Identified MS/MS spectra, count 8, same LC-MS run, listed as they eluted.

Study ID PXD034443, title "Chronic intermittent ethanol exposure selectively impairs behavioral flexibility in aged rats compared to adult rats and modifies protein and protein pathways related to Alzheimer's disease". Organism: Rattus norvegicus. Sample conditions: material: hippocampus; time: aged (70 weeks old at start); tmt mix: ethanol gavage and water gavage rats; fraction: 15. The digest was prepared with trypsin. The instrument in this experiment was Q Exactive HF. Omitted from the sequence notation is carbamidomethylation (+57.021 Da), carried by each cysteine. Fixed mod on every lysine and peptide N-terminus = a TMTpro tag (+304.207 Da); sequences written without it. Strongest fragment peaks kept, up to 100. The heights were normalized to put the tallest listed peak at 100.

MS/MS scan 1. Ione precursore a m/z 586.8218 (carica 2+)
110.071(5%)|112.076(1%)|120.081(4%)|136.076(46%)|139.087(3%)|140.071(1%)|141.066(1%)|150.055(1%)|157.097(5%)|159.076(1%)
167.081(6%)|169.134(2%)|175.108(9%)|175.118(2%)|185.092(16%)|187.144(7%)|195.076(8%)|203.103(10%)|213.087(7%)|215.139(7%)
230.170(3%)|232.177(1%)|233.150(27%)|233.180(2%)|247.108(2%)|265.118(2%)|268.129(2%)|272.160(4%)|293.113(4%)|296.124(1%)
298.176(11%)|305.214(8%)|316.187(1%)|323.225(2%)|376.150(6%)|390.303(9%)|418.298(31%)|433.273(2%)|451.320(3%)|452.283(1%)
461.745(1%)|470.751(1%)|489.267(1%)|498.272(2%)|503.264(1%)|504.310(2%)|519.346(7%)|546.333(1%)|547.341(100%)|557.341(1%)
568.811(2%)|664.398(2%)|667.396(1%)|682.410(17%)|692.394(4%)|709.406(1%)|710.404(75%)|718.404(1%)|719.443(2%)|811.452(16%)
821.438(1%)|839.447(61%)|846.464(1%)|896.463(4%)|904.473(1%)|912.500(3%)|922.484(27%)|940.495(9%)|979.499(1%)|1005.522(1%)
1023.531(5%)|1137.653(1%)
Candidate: LEYETTL
Reliability: almost certain
Bonds covered: 5 of 6 | Neutral mass: 1171.629 Da
Peak assignments: b2 (547.341) | b3 (710.404) | b4 (839.447) | imm(Y) (136.076) | b1 (418.298) | b5-H2O (922.484) | y2 (233.150) | a3 (682.410) | a4 (811.452) | TT-H2O internal (185.092) | TT internal (203.103) | TT-CO internal (175.108) | b5 (940.495) | a1 (390.303) | whole tag (305.214) | a2 (519.346) | y2-H2O (215.139) | b6-H2O (1023.531) | EY internal (293.113) | b3-H2O (692.394) | a5 (912.500) | EY-CO internal (265.118) | y3-H2O (316.187) | b4-H2O (821.438)

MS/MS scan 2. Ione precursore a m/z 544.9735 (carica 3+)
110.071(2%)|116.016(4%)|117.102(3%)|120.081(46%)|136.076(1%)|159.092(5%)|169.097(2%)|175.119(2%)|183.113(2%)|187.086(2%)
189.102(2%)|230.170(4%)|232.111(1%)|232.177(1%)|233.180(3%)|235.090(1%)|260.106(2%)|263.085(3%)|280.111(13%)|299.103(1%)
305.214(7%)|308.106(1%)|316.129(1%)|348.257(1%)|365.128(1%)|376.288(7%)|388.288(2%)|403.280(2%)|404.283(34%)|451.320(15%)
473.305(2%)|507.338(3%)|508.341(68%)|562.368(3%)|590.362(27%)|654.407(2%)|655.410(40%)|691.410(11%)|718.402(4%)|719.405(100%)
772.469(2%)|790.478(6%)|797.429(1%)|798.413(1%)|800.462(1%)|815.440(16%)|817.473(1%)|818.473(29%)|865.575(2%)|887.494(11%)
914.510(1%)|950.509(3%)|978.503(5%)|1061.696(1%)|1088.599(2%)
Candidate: VWEVCFGK
Reliability: almost certain
Bonds covered: 7 of 7 | Source protein: Transducin beta-like protein 2 (Tbl2, A6J0E6) | Position in protein: 251-258 | Taxon: Rattus norvegicus | Neutral mass: 1631.899 Da
Peak assignments: b3 (719.405) | y2 (508.341) | imm(F) (120.081) | y3 (655.410) | b1 (404.283) | b4 (818.473) | b2 (590.362) | y4 (815.440) | y1 (451.320) | CF-CO internal (280.111) | a3 (691.410) | whole tag (305.214) | a1 (376.288) | a4 (790.478) | b5 (978.503) | imm(W) (159.092) | a5 (950.509) | a2 (562.368) | VC internal (260.106) | y4-H2O (797.429) | WE internal (316.129) | CF internal (308.106) | VC-CO internal (232.111) | b4-H2O (800.462) | y5 (914.510) | CFG internal (365.128) | y4-NH3 (798.413)

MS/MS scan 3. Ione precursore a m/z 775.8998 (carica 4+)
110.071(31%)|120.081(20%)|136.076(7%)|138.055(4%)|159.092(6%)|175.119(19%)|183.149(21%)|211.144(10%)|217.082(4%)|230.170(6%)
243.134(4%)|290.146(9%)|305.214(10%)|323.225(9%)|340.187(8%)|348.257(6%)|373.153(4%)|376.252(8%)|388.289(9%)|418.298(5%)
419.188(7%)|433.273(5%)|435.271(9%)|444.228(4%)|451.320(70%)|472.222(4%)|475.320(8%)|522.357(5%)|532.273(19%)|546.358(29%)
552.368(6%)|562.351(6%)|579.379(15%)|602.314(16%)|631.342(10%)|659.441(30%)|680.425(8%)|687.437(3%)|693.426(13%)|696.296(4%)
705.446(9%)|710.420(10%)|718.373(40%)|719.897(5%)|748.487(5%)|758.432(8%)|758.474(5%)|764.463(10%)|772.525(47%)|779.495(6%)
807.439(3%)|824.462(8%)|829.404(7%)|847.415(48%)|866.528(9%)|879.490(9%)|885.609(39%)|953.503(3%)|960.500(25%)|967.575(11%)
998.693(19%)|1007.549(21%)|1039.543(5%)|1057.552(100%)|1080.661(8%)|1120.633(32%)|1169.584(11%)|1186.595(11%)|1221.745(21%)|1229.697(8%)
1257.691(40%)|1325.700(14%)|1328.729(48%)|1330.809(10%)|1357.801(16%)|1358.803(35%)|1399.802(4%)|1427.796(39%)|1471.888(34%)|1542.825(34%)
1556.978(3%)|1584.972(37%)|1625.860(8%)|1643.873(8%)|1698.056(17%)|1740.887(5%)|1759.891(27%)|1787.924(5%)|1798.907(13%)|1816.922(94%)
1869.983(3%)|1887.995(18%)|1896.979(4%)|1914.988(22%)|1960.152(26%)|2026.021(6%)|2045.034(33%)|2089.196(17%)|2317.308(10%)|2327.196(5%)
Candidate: AVAFADQLHAVDTDGVEPLESVLEDR
Reliability: almost certain
Bonds covered: 23 of 25 | Neutral mass: 3099.570 Da
Peak assignments: y9 (1057.552) | y7 (847.415) | b10 (1328.729) | b9 (1257.691) | y6 (718.373) | b11 (1427.796) | b12 (1542.825) | b8 (1120.633) | imm(H) (110.071) | b3 (546.358) | y8 (960.500) | b16 (1914.988) | PL-CO internal (183.149) | b7 (1007.549) | imm(F) (120.081) | y4 (532.273) | y1 (175.119) | b15-NH3 (1798.907) | b4 (693.426) | y10 (1186.595) | PL internal (211.144) | y5 (631.342) | b5 (764.463) | whole tag (305.214) | y2 (290.146) | b6 (879.490) | a9 (1229.697) | b2 (475.320) | b13 (1643.873) | b1 (376.252) | EPL internal (340.187) | b13-H2O (1625.860) | y7-H2O (829.404) | y3 (419.188) | a1 (348.257) | b17-H2O (2026.021) | b14-H2O (1740.887) | y9-H2O (1039.543) | b16-H2O (1896.979) | LE internal (243.134) | DT internal (217.082) | a11 (1399.802)
Likely also present: QLILLLCSEENMQK/3 at m/z 776.44, with y1 (451.320) | y2 (579.379) | b3 (659.441) | y3 (710.420) | b4 (772.525) | y4 (824.462) | b5 (885.609) | y5 (953.503) | b6 (998.693) | y7 (1169.584)

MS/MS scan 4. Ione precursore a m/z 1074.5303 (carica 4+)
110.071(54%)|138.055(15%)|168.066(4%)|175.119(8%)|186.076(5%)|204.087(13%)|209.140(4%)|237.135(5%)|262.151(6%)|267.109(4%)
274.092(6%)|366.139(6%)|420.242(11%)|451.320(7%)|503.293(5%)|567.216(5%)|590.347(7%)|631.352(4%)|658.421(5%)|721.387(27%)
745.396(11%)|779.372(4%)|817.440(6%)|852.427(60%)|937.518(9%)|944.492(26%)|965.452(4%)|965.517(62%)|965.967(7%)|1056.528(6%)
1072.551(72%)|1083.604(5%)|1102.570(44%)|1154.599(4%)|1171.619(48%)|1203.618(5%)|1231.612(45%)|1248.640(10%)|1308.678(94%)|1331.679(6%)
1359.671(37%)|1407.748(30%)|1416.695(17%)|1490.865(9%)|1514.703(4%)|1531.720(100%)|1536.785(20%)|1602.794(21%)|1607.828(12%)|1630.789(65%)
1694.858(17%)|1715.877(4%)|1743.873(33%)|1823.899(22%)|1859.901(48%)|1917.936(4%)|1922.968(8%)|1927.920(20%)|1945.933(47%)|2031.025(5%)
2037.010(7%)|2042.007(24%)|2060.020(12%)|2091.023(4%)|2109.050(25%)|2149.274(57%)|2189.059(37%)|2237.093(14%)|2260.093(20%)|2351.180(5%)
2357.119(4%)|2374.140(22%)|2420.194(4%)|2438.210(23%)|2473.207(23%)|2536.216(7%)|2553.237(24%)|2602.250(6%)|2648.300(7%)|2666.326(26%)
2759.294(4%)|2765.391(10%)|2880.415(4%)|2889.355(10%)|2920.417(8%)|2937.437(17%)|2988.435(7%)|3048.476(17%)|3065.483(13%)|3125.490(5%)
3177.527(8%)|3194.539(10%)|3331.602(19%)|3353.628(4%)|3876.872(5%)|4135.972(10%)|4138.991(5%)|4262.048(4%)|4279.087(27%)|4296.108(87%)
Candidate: DLGMMIHEQGDVIDSIEANVESAEVHVQQANQQLSR
Reliability: almost certain
Bonds covered: 30 of 35 | Source protein: Syntaxin-7 (Stx7, O70257) | Position in protein: 191-226 | Taxon: Rattus norvegicus | Neutral mass: 4294.092 Da
Peak assignments: b11 (1531.720) | y11 (1308.678) | y9 (1072.551) | b12 (1630.789) | b6 (965.517) | b5 (852.427) | imm(H) (110.071) | y10 (1171.619) | b15 (1945.933) | b8 (1231.612) | b7 (1102.570) | b9 (1359.671) | b13 (1743.873) | y12 (1407.748) | b4 (721.387) | y8 (944.492) | b16-NH3 (2042.007) | y16 (1823.899) | a12 (1602.794) | y13 (1536.785) | b15-H2O (1927.920) | b10 (1416.695) | y15 (1694.858) | y20 (2237.093) | y14 (1607.828) | y6 (745.396) | b1 (420.242) | a6 (937.518) | y17 (1922.968) | y1 (175.119) | y18 (2037.010) | b3 (590.347) | y24-NH3 (2648.300) | y2 (262.151) | a9 (1331.679) | VH internal (237.135) | y4 (503.293) | a8 (1203.618) | VH-CO internal (209.140) | a13 (1715.877) | y22-NH3 (2420.194) | b11-NH3 (1514.703) | a15 (1917.936) | HE internal (267.109) | y19-NH3 (2091.023) | y10-NH3 (1154.599) | y5 (631.352)

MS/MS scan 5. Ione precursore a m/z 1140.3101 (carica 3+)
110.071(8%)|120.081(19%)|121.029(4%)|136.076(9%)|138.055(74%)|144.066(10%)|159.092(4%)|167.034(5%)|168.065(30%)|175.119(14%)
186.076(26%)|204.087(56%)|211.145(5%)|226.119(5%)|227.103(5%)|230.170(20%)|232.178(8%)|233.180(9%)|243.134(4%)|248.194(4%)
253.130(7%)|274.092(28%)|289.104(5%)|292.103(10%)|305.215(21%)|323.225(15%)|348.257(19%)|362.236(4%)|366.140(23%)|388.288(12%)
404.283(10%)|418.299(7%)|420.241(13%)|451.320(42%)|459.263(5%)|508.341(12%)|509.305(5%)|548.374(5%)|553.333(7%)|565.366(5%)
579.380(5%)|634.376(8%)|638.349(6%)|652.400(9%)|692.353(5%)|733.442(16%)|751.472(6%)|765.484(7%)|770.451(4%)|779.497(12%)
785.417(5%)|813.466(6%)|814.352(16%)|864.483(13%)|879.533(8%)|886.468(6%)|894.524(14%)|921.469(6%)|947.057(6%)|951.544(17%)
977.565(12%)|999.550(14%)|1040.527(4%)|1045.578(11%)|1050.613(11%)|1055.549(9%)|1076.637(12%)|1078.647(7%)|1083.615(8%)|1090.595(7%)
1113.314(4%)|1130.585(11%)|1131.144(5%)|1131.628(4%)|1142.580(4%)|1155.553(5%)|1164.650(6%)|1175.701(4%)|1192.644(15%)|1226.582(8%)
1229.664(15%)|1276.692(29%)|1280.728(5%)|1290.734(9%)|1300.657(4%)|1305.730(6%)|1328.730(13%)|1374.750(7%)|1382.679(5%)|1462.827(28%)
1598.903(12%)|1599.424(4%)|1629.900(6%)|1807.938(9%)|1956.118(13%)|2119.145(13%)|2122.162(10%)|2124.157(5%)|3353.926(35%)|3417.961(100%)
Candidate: DTLVMLVVDM[Oxidation]SKPWTALDSLQK
Reliability: almost certain
Bonds covered: 14 of 21 | Source protein: Cytoplasmic dynein 1 light intermediate chain 1 (Dync1li1, Q9QXU8) | Position in protein: 143-164 | Taxon: Rattus norvegicus | Neutral mass: 3417.908 Da
Peak assignments: y1 (451.320) | y10 (1462.827) | whole tag (305.215) | b4 (733.442) | y5 (894.524) | b5 (864.483) | b1 (420.241) | b6 (977.565) | b7 (1076.637) | y4 (779.497) | b9 (1290.734) | b3 (634.376) | y7 (1078.647) | y2 (579.380) | b8 (1175.701) | imm(W) (159.092)

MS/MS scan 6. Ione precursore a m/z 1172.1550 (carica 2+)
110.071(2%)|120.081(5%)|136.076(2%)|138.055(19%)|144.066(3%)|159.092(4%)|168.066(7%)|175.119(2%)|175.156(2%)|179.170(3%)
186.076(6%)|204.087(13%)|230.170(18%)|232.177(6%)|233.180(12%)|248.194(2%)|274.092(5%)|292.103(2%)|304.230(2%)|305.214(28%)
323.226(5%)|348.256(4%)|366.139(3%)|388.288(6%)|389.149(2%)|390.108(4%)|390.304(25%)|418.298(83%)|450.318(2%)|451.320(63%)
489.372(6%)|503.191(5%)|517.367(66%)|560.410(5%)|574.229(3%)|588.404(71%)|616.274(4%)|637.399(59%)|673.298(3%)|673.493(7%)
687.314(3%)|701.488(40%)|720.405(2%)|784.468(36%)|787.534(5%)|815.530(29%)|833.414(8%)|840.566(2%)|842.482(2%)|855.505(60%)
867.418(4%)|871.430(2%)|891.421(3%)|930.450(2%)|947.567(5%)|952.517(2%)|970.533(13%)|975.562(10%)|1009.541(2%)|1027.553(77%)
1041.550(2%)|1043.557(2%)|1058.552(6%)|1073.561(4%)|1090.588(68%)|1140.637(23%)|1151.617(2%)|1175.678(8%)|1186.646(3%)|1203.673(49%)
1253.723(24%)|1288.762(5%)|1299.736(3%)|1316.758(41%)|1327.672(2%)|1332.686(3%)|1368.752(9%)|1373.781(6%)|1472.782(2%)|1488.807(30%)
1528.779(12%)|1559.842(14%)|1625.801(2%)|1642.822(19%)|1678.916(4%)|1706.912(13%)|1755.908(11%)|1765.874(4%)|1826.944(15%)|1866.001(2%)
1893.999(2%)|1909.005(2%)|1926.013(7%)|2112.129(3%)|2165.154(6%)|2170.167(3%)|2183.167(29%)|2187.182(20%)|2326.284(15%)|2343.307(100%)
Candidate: LVALNCDLIGDAFWK
Reliability: almost certain
Bonds covered: 14 of 14 | Source protein: Probable tRNA(His) guanylyltransferase (Thg1l, Q5M965) | Position in protein: 274-288 | Taxon: Rattus norvegicus | Neutral mass: 2342.295 Da
Peak assignments: precursor (2343.307) | b1 (418.298) | y6 (1027.553) | b3 (588.404) | b7 (1090.588) | b2 (517.367) | y1 (451.320) | y4 (855.505) | y2 (637.399) | b8 (1203.673) | b9 (1316.758) | b4 (701.488) | y3 (784.468) | b11 (1488.807) | b5 (815.530) | whole tag (305.214) | a1 (390.304) | y8 (1253.723) | y7 (1140.637) | y11 (1642.822) | y13 (1826.944) | b12 (1559.842) | b13 (1706.912) | y5 (970.533) | y10 (1528.779) | y12 (1755.908) | b6 (975.562) | y9 (1368.752) | a8 (1175.678) | y14 (1926.013) | a4 (673.493) | b10 (1373.781) | a2 (489.372) | LNCD internal (503.191) | a9 (1288.762) | imm(F) (120.081) | a6 (947.567) | a5 (787.534) | a3 (560.410) | a13 (1678.916) | imm(W) (159.092) | b7-NH3 (1073.561) | NCD internal (390.108) | b9-NH3 (1299.736) | b8-NH3 (1186.646) | y6-H2O (1009.541) | y5-H2O (952.517) | y11-NH3 (1625.801) | CDL internal (389.149)

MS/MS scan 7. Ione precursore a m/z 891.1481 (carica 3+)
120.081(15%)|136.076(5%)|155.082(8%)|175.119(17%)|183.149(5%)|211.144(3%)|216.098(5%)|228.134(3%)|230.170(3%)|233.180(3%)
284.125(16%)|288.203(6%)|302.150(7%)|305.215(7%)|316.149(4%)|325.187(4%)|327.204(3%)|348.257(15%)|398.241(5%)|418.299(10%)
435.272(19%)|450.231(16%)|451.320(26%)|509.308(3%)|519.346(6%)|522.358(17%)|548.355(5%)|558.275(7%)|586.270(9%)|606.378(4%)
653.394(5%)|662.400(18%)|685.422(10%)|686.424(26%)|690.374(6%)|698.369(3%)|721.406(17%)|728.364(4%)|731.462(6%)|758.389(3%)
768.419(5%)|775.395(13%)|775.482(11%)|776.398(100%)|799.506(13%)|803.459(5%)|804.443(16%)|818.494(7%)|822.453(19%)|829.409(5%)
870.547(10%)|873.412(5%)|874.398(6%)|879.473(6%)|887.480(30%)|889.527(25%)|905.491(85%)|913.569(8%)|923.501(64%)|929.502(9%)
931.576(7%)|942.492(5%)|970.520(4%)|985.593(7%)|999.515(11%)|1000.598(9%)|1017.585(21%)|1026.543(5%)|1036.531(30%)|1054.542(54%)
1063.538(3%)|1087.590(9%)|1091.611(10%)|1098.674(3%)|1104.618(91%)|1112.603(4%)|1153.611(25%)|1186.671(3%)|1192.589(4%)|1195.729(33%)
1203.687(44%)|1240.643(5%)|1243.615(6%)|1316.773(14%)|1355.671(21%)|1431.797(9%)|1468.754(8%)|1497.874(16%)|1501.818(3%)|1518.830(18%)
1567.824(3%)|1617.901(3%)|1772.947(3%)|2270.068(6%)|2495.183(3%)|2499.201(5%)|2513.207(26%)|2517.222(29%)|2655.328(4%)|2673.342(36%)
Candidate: LTSDTTMVSDLVSQNINIFLR
Reliability: almost certain
Bonds covered: 20 of 20 | Source protein: ABC-type oligopeptide transporter ABCB9 (Abcb9, Q9QYJ4) | Position in protein: 285-305 | Taxon: Rattus norvegicus | Neutral mass: 2670.422 Da
Peak assignments: y9 (1104.618) | b6-H2O (905.491) | b6 (923.501) | b7 (1054.542) | y10 (1203.687) | b7-H2O (1036.531) | b8 (1153.611) | y7 (889.527) | b10 (1355.671) | y8 (1017.585) | b5 (822.453) | y3 (435.272) | y13 (1518.830) | y5 (662.400) | b4 (721.406) | y1 (175.119) | b5-H2O (804.443) | imm(F) (120.081) | y11 (1316.773) | y6 (775.482) | b1 (418.299) | y9-NH3 (1087.590) | y12 (1431.797) | b11 (1468.754) | whole tag (305.215) | b2 (519.346) | y2 (288.203) | b9 (1240.643) | a7 (1026.543) | SQ internal (216.098) | y4 (548.355) | SDL internal (316.149) | b3 (606.378) | NI internal (228.134) | y14 (1617.901) | b12 (1567.824)

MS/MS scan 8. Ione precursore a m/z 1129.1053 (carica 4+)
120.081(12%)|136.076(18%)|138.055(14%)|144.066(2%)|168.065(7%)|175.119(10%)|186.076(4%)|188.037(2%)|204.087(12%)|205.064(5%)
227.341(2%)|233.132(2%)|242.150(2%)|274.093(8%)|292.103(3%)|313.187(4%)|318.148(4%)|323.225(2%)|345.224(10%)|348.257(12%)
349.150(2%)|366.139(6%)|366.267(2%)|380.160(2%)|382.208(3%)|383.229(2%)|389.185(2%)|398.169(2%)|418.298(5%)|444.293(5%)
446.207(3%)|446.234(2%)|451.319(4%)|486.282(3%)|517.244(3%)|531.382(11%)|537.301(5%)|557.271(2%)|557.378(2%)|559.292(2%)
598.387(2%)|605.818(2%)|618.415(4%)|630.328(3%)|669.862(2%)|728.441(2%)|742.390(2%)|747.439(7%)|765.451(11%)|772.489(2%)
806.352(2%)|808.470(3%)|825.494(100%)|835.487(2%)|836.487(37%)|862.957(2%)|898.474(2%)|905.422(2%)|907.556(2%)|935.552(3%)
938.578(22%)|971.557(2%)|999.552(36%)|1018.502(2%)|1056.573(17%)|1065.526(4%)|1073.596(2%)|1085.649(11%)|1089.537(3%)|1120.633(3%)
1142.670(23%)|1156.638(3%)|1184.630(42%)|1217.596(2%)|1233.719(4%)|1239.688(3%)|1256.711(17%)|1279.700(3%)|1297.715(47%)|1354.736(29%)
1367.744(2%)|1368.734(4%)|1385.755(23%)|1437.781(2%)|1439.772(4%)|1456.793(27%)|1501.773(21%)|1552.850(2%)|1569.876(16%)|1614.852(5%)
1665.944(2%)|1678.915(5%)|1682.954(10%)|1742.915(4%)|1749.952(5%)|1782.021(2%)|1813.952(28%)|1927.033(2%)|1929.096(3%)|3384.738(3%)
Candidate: LISM[Oxidation]AYGQIGM[Oxidation]IQALGGFFSYFVILAENGFLPGNLVGIR
Reliability: almost certain
Bonds covered: 31 of 38 | Source protein: Sodium/potassium-transporting ATPase subunit alpha-3 (Atp1a3, P06687) | Position in protein: 839-877 | Taxon: Rattus norvegicus | Neutral mass: 4512.392 Da
Peak assignments: y8 (825.494) | b9 (1297.715) | b8 (1184.630) | b5 (836.487) | b6 (999.552) | b10 (1354.736) | b14 (1813.952) | y14 (1456.793) | y11 (1142.670) | y13 (1385.755) | y9 (938.578) | b11 (1501.773) | imm(Y) (136.076) | b7 (1056.573) | y12 (1256.711) | y15 (1569.876) | imm(F) (120.081) | b4 (765.451) | b2 (531.382) | y10 (1085.649) | y3 (345.224) | y16 (1682.954) | y1 (175.119) | b4-H2O (747.439) | b13-CH4SO (1678.915) | b14-CH4SO (1749.952) | b12 (1614.852) | GM[Oxidation] internal (205.064) | b1 (418.298) | y4 (444.293) | y13-NH3 (1368.734) | b13 (1742.915) | IGM[Oxidation] internal (318.148) | b3 (618.415) | y14-NH3 (1439.772) | b9-CH4SO (1233.719) | IQA internal (313.187) | b8-CH4SO (1120.633) | b9-H2O (1279.700) | a8 (1156.638) | y8-NH3 (808.470) | QIGM[Oxidation] internal (446.207) | y12-NH3 (1239.688) | y18 (1929.096) | b6-CH4SO (935.552) | LPGN internal (382.208) | M[Oxidation]IQ internal (389.185) | y7 (728.441) | a6 (971.557) | QI internal (242.150) | FSY-H2O internal (380.160) | b5-CH4SO (772.489) | YGQ internal (349.150) | FSY internal (398.169) | y17 (1782.021) | y13-H2O (1367.744) | y15-NH3 (1552.850) | y16-NH3 (1665.944) | y5 (557.378) | b15 (1927.033) | b11-CH4SO (1437.781)